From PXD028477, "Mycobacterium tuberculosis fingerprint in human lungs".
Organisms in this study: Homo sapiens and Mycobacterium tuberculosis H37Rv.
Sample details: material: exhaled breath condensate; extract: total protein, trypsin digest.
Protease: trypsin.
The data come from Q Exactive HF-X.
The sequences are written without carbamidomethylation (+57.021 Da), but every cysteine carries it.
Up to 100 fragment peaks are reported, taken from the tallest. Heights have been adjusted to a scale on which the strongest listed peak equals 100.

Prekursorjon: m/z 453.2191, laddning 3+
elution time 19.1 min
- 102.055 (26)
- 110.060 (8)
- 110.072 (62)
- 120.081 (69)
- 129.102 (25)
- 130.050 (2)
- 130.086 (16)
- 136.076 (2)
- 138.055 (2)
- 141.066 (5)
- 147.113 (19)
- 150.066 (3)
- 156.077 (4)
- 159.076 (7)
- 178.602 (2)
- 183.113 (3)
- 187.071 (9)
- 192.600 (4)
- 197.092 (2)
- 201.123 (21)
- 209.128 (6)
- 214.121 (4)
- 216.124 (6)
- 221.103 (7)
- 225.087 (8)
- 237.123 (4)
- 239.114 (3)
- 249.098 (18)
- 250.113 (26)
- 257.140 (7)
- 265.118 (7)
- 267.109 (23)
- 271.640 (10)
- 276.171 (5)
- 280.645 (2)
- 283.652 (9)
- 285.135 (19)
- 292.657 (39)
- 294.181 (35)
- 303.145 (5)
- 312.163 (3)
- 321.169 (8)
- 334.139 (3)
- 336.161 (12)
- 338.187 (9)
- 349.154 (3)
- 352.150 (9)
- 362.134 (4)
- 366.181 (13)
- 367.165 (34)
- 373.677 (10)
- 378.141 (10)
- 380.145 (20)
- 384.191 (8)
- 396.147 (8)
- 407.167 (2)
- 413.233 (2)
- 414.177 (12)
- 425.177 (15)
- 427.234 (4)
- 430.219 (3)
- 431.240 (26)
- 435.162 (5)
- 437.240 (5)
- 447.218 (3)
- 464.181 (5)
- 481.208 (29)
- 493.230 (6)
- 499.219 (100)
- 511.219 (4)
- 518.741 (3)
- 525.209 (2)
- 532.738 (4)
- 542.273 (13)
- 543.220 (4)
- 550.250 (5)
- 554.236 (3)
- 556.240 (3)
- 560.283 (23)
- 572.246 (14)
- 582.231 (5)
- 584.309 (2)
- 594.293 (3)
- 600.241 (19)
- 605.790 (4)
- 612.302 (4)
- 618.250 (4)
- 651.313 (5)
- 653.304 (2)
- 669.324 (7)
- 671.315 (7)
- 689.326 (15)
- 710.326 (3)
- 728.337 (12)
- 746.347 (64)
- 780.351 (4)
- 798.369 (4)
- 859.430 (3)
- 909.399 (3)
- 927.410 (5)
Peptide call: MHTLWQ[Deamidated]EHFK
Assignment confidence: very likely
Chemical formula: C63H88N16O16S
Theoretical neutral mass: 1356.6285 Da
Precursor mass error: +5.1 ppm
Explained intensity: 37%
Backbone bonds with an ion: 5 of 9
Taxon: Homo sapiens
Order not shown by the fragments: M1-W5
Fragment matches:
imm. F	120.081
imm. H	110.072
y2	294.181
y3	431.240
imm. E	102.055
y1-H2O	129.102
y4	560.283
y1	147.113
y1-NH3	130.086
y5	689.326
y4-H2O	542.273
y5-H2O 2+	336.161
int. EHF	414.177
y4-H2O 2+	271.640
y5-H2O	671.315
b5	669.324
y3 2+	216.124
y2-H2O	276.171
b7	927.410
int. WQ[Deamidated]EH	582.231
b5-H2O	651.313
b8 2+	532.738
b6-H2O	780.351
int. Q[Deamidated]EHF	543.220
b6	798.369
precursor-H2O 3+	447.218
b7-H2O	909.399
y4 2+	280.645
y3-H2O	413.233